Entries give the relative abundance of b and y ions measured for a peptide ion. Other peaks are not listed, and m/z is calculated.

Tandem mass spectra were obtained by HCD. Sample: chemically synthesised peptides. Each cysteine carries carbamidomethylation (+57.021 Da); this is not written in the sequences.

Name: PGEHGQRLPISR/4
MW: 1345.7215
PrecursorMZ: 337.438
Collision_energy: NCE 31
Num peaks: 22
155.081 3 b(2)
175.119 62 y(1)
211.095 12 b(4) 2+
236.648 7 y(4) 2+
254.793 10 b(7) 3+
262.151 31 y(2)
284.124 2 b(3)
292.488 4 b(8) 3+
303.635 2 b(6) 2+
324.839 3 b(9) 3+
355.209 58 y(9) 3+
371.240 4 y(6) 2+
375.235 12 y(3)
381.686 20 b(7) 2+
398.223 1 y(10) 3+
417.230 33 y(11) 3+
435.269 11 y(7) 2+
438.228 10 b(8) 2+
463.780 100 y(8) 2+
472.288 31 y(4)
532.310 29 y(9) 2+
585.372 6 y(5)

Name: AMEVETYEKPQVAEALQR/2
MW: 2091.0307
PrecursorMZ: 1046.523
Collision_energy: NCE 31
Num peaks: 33
175.119 6 y(1)
203.085 11 b(2)
303.178 1 y(2)
332.127 24 b(3)
416.262 2 y(3)
431.196 7 b(4)
487.299 8 y(4)
506.283 2 y(9) 2+
560.238 4 b(5)
570.330 7 y(10) 2+
616.341 4 y(5)
634.852 1 y(11) 2+
661.286 6 b(6)
687.378 9 y(6)
716.383 3 y(12) 2+
766.907 8 y(13) 2+
786.447 4 y(7)
824.349 3 b(7)
831.428 6 y(14) 2+
880.963 7 y(15) 2+
914.505 2 y(8)
945.484 6 y(16) 2+
953.392 3 b(8)
1011.004 2 y(17) 2+
1011.558 100 y(9)
1139.653 26 y(10)
1268.696 24 y(11)
1405.667 1 b(12)
1431.759 18 y(12)
1532.807 16 y(13)
1661.849 14 y(14)
1760.918 3 y(15)
1889.960 2 y(16)

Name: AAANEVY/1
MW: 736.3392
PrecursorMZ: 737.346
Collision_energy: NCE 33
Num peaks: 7
143.081 25 b(2)
182.081 7 y(1)
214.119 15 b(3)
281.150 10 y(2)
328.162 29 b(4)
457.204 100 b(5)
556.273 17 b(6)

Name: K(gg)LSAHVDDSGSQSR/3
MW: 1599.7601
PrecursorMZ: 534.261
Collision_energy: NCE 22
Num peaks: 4
375.716 1 b(6) 2+
534.263 100 y(5)
623.276 3 y(12) 2+
851.349 2 y(8)

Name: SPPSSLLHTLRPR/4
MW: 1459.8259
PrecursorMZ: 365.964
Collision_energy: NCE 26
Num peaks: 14
175.119 20 y(1)
185.092 16 b(2)
272.172 4 y(2)
321.706 8 y(5) 2+
390.235 15 y(6) 2+
426.254 33 y(11) 3+
446.777 17 y(7) 2+
503.319 11 y(8) 2+
546.835 48 y(9) 2+
590.352 100 y(10) 2+
595.338 8 b(11) 2+
638.878 6 y(11) 2+
642.405 4 y(5)
779.464 4 y(6)

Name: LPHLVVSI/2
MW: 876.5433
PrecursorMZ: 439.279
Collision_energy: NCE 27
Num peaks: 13
110.071 4 imm(H)
132.102 64 y(1)
211.144 3 b(2)
219.134 100 y(2)
280.681 3 b(5) 2+
318.202 3 y(3)
348.203 20 b(3)
373.732 7 b(7) 2+
461.287 22 b(4)
560.355 49 b(5)
659.424 45 b(6)
746.456 25 b(7)
764.466 3 y(7)

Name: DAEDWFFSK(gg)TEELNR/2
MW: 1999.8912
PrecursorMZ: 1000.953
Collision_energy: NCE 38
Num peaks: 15
175.119 33 y(1)
187.071 40 b(2)
289.162 9 y(2)
316.114 29 b(3)
402.246 19 y(3)
431.141 35 b(4)
531.289 31 y(4)
617.220 12 b(5)
660.331 21 y(5)
761.379 46 y(6)
1003.517 26 y(7)
1090.549 71 y(8)
1237.617 100 y(9)
1384.686 65 y(10)
1570.765 10 y(11)

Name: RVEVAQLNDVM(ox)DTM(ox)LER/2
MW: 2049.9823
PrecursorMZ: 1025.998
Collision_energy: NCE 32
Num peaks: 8
175.119 64 y(1)
385.219 27 b(3)
484.288 9 b(4)
665.329 55 y(5)
683.383 9 b(6)
1025.537 100 b(9)
1124.606 9 b(10)
1386.668 18 b(12)

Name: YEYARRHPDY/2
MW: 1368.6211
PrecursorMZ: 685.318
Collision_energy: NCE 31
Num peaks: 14
293.113 6 b(2)
394.161 14 y(3)
420.212 2 b(6) 2+
456.177 1 b(3)
457.733 5 y(7) 2+
488.741 15 b(7) 2+
531.220 5 y(4)
537.267 2 b(8) 2+
539.265 20 y(8) 2+
594.781 99 b(9) 2+
603.786 100 y(9) 2+
683.315 2 b(5)
687.321 3 y(5)
839.416 6 b(6)